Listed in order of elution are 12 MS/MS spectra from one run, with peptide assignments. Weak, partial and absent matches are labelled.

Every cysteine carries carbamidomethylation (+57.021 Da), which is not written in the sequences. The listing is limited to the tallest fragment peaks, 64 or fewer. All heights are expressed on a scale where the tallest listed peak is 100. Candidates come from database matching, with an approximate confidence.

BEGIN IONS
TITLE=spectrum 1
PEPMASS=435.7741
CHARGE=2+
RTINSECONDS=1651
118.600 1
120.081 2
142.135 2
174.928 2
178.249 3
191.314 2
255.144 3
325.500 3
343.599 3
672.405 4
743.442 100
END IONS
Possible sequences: {"VVAPTKQK": 0.60}
Assigned peaks: [(672.405, "y6")]

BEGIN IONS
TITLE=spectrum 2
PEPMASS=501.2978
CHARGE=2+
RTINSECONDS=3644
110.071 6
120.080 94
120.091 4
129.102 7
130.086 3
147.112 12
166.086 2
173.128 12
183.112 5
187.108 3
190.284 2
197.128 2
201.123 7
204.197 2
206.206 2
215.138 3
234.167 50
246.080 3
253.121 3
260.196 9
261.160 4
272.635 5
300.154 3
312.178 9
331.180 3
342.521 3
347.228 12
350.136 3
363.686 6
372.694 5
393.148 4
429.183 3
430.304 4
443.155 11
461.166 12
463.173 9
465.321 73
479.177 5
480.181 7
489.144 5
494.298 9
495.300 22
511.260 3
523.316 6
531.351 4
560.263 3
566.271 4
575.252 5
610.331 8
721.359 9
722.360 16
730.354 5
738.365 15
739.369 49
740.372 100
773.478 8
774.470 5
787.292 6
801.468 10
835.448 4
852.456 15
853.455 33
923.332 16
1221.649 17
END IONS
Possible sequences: {"EVELTLGLK": 0.70}
Assigned peaks: [(147.112, "y1"), (260.196, "y2"), (773.478, "y7"), (129.102, "y1-H2O"), (201.123, "a2"), (531.351, "y5"), (430.304, "y4"), (130.086, "y1-NH3")]

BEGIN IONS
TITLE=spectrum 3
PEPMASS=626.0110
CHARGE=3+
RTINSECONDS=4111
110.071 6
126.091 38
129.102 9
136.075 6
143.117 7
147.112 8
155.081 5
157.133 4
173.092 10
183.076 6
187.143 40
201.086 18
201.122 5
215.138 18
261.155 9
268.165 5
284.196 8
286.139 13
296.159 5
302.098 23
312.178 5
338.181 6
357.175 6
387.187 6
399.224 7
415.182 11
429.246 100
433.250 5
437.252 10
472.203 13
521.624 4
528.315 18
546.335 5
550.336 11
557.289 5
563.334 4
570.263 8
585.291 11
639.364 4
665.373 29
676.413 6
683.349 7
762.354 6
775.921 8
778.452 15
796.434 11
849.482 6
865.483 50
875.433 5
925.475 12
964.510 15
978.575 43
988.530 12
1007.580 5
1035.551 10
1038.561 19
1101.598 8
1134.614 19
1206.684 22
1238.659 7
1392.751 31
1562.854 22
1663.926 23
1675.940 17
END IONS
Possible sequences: {"VICKHM[Oxidation]IALLFTASQK": 0.25, "LGDLYGVDVRKPAMNVK isolated at M+1": 0.10}
Assigned peaks (best match): [(978.575, "y9"), (173.092, "y3-NH3²⁺"), (129.102, "y1-H2O"), (147.112, "y1"), (1238.659, "y11"), (110.071, "imm H"), (546.335, "y10²⁺")]

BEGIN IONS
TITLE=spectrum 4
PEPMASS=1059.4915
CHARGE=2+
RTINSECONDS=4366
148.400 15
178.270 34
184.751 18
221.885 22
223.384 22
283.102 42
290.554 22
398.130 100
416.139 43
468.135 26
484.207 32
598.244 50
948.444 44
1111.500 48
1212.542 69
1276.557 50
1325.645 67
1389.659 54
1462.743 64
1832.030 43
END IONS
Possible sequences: {"EGNDISIITYGAM[Oxidation]VQESM[Oxidation]K": 0.60}
Assigned peaks: [(398.130, "b4-H2O"), (1325.645, "y12-CH4SO"), (1389.659, "y12"), (1276.557, "y11"), (598.244, "b6-H2O"), (948.444, "y9-CH4SO"), (416.139, "b4"), (283.102, "b3-H2O")]

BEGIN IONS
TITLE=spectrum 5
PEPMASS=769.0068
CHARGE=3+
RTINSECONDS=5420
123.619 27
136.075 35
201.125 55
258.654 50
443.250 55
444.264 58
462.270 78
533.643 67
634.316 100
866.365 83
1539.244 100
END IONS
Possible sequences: {"VTIEMPEEYM[Oxidation]GDIM[Oxidation]GDVTSR": 0.85}
Modified residues: oxidation on M10 and oxidation on M14
Formula: C95H153N23O37S3
Order not shown by the fragments: V1-T2, I3-E4, P6-M14, G15-D16, V17-R20
Assigned peaks: [(634.316, "y6"), (866.365, "y15²⁺"), (462.270, "y4"), (443.250, "b4"), (201.125, "b2"), (136.075, "imm Y")]

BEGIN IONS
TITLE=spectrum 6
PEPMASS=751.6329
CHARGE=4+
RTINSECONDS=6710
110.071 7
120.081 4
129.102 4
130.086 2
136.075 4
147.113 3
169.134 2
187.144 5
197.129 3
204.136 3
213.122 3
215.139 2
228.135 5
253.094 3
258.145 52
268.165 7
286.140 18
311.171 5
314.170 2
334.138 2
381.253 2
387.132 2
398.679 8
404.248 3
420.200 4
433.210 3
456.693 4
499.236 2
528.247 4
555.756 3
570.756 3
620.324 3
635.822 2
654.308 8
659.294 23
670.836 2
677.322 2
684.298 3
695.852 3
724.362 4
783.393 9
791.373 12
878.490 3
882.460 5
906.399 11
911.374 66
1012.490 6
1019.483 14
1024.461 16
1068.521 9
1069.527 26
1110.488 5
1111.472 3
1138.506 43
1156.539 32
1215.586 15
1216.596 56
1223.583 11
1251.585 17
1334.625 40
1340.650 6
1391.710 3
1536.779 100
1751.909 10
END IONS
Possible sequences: {"MVEGLMHDLNITIPVAIHLDHGSSFEK": 0.90}
Modified residues: none
Formula: C133H211N35O40S2
Order not shown by the fragments: M1-N10, I11-I13, P14-V15, A16-I17, G22-E26
Assigned peaks: [(1536.779, "y14"), (258.145, "y2-H2O"), (1138.506, "y10-H2O"), (1156.539, "y10"), (286.140, "int VEG"), (1019.483, "y9"), (791.373, "y7"), (906.399, "y8"), (654.308, "y6"), (268.165, "int PVA"), (110.071, "imm H"), (1340.650, "y12"), (187.144, "int IT-CO"), (228.135, "int LN"), (129.102, "y1-H2O"), (120.081, "imm F"), (147.113, "y1"), (570.756, "b10²⁺"), (197.129, "int PV"), (253.094, "int HD"), (670.836, "y12²⁺"), (130.086, "y1-NH3"), (169.134, "int PV-CO"), (215.139, "int IT")]

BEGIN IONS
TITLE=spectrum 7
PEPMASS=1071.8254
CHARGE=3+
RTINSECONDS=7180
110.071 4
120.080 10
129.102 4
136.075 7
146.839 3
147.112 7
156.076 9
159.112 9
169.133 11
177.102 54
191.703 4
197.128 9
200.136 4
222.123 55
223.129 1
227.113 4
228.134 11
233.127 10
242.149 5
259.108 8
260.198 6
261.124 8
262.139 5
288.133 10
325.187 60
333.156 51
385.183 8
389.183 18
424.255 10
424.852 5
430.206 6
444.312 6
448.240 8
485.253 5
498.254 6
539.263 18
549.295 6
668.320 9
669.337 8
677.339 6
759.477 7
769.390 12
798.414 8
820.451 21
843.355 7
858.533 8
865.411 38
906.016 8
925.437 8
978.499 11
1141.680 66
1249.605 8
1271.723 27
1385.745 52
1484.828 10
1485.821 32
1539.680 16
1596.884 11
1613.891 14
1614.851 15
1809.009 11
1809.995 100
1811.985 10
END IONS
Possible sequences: {"QLENAIEIAGNAGDDVSEDM[Oxidation]FIGMQTSVDK": 0.90}
Modified residues: oxidation on M20
Formula: C133H213N35O53S2
Order not shown by the fragments: Q1-L2, E3-E7, I8-F21, G23-M24, S27-V28
Assigned peaks: [(865.411, "y8"), (978.499, "y9"), (120.080, "imm F"), (798.414, "b7"), (448.240, "y4"), (147.112, "y1"), (549.295, "y5"), (677.339, "y6"), (262.139, "y2"), (242.149, "b2"), (129.102, "y1-H2O")]

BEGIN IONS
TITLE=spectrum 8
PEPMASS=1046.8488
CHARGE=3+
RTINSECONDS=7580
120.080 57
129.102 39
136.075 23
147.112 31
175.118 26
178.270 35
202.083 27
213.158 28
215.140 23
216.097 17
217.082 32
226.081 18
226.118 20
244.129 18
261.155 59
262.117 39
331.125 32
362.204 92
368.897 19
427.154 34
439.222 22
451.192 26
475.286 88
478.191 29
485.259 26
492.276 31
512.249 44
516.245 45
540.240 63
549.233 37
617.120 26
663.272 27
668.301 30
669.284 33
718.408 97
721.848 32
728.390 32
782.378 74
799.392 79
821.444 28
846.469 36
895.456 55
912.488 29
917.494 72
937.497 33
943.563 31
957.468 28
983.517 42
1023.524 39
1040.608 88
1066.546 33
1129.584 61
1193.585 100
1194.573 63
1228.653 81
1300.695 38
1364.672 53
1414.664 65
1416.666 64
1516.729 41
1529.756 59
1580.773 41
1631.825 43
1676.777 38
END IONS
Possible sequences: {"QNSNIELIASENFVSEAVM[Oxidation]EAQGSVLTNK": 0.90}
Modified residues: oxidation on M19
Formula: C132H216N36O50S
Order not shown by the fragments: Q1-L7, S10-V18, M19-E20, G23-V25
Assigned peaks: [(1193.585, "y11"), (718.408, "y7"), (362.204, "y3"), (475.286, "y4"), (1228.653, "y12-CH4SO"), (799.392, "b7"), (782.378, "b7-NH3"), (917.494, "y9"), (540.240, "b5-NH3"), (1129.584, "y11-CH4SO"), (261.155, "y2"), (120.080, "imm F"), (895.456, "b8-NH3"), (983.517, "b9"), (129.102, "y1-H2O"), (846.469, "y8"), (427.154, "b4-NH3"), (669.284, "b6-NH3"), (331.125, "int SEN"), (147.112, "y1"), (668.301, "b6-H2O"), (478.191, "int SENF"), (912.488, "b8"), (226.081, "b2-NH3"), (244.129, "y2-NH3")]

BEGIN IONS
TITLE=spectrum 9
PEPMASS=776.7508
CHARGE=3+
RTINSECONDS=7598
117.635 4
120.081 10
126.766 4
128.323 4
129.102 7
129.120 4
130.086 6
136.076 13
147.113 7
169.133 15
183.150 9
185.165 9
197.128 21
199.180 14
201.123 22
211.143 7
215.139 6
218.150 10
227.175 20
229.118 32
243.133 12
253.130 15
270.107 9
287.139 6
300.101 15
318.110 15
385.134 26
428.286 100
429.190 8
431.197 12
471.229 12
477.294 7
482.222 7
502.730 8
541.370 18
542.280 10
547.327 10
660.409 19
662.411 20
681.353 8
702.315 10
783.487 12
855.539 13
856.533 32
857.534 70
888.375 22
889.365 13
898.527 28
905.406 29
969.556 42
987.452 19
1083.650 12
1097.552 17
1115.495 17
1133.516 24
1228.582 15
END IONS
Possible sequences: {"QLEEYNQVELLADLELPLAK": 0.90}
Modified residues: none
Formula: C105H170N24O35
Order not shown by the fragments: Q1-Q7, V8-E9, L14-E15, P17-L18
Assigned peaks: [(428.286, "y4"), (969.556, "y9"), (229.118, "int VE"), (905.406, "b7"), (898.527, "y8"), (1133.516, "b9"), (888.375, "b7-NH3"), (201.123, "y2-NH3"), (227.175, "int LL"), (987.452, "b8-NH3"), (541.370, "y5"), (1115.495, "b9-H2O"), (1228.582, "b10-H2O"), (199.180, "int LL-CO"), (136.076, "imm Y"), (783.487, "y7"), (243.133, "int LE"), (218.150, "y2"), (183.150, "int LP-CO"), (482.222, "b4-H2O"), (147.113, "y1"), (211.143, "int LP"), (129.102, "y1-H2O"), (215.139, "int LE-CO"), (130.086, "y1-NH3")]

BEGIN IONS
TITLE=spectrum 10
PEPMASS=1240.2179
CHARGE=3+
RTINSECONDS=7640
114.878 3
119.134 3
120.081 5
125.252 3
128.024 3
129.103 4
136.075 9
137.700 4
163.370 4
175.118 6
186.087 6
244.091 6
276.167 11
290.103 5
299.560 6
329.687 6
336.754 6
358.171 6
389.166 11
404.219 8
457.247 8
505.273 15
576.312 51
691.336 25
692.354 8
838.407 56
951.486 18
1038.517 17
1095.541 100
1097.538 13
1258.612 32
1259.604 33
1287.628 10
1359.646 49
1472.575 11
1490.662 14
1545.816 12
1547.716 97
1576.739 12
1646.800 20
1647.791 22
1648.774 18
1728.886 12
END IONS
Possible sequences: {"[Gln->pyro-Glu]-QASDESFGYTEDEIVSSDIVGM[Oxidation]TYGSLFDATQTR": 0.90}
Modified residues: cyclisation to pyroglutamate on the N-terminus and oxidation on M22
Formula: C159H236N38O63S
Order not shown by the fragments: Q1-M22
Assigned peaks: [(1095.541, "y10"), (838.407, "y7"), (576.312, "y5"), (1359.646, "y12"), (1258.612, "y11"), (691.336, "y6"), (951.486, "y8"), (1038.517, "y9"), (505.273, "y4"), (276.167, "y2"), (389.166, "int VSSD"), (136.075, "imm Y"), (404.219, "y3"), (175.118, "y1"), (120.081, "imm F")]

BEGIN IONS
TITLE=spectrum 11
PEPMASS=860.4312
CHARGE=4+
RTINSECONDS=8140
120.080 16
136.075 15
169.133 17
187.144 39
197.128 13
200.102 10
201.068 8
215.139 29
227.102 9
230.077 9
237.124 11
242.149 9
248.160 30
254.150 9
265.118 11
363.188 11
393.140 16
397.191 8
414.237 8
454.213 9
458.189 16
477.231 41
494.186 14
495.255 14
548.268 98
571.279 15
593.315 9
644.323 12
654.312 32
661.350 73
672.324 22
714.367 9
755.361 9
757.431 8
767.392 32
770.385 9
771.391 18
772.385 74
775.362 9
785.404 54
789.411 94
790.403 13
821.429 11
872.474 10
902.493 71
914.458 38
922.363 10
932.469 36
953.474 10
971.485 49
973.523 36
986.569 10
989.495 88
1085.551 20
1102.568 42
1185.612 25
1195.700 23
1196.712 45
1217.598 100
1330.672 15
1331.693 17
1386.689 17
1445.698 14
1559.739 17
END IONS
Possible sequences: {"TIAQEEIFGPVMSVITYNNLDEAIEIANDTK": 0.99}
Modified residues: none
Formula: C151H240N36O53S
Order not shown by the fragments: T1-I2, A3-Q4, P10-V11, M12-Y17, L20-I24, T30-K31
Assigned peaks: [(548.268, "y5"), (989.495, "b9"), (772.385, "y7-H2O"), (661.350, "y6"), (785.404, "b7"), (971.485, "b9-H2O"), (477.231, "y4"), (187.144, "a2"), (914.458, "b8-H2O"), (932.469, "b8"), (654.312, "b6-H2O"), (767.392, "b7-H2O"), (248.160, "y2"), (215.139, "b2"), (1185.612, "b11"), (672.324, "b6"), (1085.551, "y10-H2O"), (771.391, "y14-H2O²⁺"), (1559.739, "y14"), (1331.693, "y12"), (120.080, "imm F"), (458.189, "int AQEE"), (136.075, "imm Y"), (1445.698, "y13"), (790.403, "y7"), (197.128, "b2-H2O"), (644.323, "y6-NH3"), (237.124, "int TY-CO"), (363.188, "y3"), (265.118, "int TY"), (200.102, "int AQ"), (230.077, "int ND"), (714.367, "y13-H2O²⁺"), (254.150, "int GPV"), (414.237, "b4")]

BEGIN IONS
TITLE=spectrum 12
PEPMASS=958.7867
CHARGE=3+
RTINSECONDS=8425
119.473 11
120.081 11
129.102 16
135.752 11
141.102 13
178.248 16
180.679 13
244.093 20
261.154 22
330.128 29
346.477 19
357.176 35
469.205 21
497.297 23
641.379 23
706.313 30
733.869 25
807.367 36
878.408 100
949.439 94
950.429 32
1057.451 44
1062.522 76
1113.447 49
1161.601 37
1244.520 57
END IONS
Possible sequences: {"EEAVDPDDIEMLQDLVLAATNEAMNK": 0.90}
Modified residues: none
Formula: C120H196N30O47S2
Order not shown by the fragments: E1-A3, V4-E10, L12-L15, N21-M24, N25-K26
Assigned peaks: [(878.408, "y8"), (949.439, "y9"), (1062.522, "y10"), (1244.520, "b11"), (1113.447, "b10"), (1161.601, "y11"), (807.367, "y7"), (357.176, "int LQD"), (706.313, "y6"), (330.128, "b3"), (261.154, "y2"), (244.093, "int QD"), (129.102, "y1-H2O")]

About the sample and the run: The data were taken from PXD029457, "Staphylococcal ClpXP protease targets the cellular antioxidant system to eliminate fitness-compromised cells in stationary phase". Organism of origin: Staphylococcus aureus. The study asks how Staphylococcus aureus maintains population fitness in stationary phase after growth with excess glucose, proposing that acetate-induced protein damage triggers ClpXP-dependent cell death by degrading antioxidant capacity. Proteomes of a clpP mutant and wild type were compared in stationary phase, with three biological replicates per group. 100 µg protein reduced (DTT), alkylated (iodoacetamide), trypsin digested, C18 cleaned; 500 ng on 50 cm PepMap C18 nanoLC, 155 min gradient; Orbitrap Fusion Lumos DDA, HCD, MS1 120k, MS2 30k. The proteins had been digested by trypsin. Note that the instrument was Orbitrap Fusion Lumos.